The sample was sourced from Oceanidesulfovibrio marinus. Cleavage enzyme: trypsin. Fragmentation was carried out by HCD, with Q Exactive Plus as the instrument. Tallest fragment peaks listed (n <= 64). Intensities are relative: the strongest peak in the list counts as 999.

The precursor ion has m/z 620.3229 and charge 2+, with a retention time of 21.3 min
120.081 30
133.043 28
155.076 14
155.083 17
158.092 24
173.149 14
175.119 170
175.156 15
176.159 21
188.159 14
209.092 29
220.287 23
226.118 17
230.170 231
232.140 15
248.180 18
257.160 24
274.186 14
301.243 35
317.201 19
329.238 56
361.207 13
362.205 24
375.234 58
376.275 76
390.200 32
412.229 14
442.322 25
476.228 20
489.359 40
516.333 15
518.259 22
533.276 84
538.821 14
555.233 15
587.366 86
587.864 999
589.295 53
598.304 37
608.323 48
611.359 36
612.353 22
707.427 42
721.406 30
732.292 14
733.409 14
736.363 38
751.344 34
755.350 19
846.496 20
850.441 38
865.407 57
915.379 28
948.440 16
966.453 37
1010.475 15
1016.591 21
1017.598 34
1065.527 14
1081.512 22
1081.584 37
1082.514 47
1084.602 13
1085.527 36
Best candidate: (tmt)-C(cam)GAAFETVR (secure, 99%)
Chemical formula: C50[13C]4H87N14[15N]O16S | Monoisotopic mass: 1238.6280 Da | Mass error: +2.6 ppm | Source protein: Adenylyl-sulfate reductase subunit alpha (DQK91_00230, A0A6P1ZPA3) | Observed mass: 1238.631 Da
Peak annotations:
175.119  y1 +R
274.186  y2 +V
375.234  y3 +T
850.441  y8
390.200  b1 +(tmt)-C(cam)
518.259  b3 +GA
589.295  b4 +A
736.363  b5 +F
865.407  b6 +E
966.453  b7 +T
1065.527  b8 +V
158.092  y1-NH3
257.160  y2-NH3
948.440  b7-H2O
362.205  a1
120.081  immonium F
133.043  immonium C(cam)
230.170  cleaved tag